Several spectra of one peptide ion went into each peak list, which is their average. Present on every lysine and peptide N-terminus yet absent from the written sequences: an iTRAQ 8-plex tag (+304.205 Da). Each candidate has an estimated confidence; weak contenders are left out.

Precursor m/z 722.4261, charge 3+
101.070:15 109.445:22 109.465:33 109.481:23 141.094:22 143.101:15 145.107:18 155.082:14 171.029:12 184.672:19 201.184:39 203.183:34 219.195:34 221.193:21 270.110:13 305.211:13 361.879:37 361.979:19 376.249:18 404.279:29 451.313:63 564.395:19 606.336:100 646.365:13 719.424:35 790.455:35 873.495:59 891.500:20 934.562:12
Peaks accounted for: y1 +K = 451.313, y2 +L = 564.395, y6 = 934.562, b1 +V = 404.279, b3 +SD = 606.336, b4 +I = 719.424, b5 +A = 790.455, b6 +T = 891.500, b6-H2O = 873.495, int. PG = 155.082, int. PGD = 270.110, imm(Q) = 101.070, tag ion = 305.211
Peptide candidates:
- VSDIATVLQPGDTLK	0.99
Theoretical neutral mass: 2164.2565 Da; Bonds covered: 8 of 14; Species: Arabidopsis thaliana

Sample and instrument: The analysed material came from Arabidopsis thaliana. Peptides were fragmented with HCD.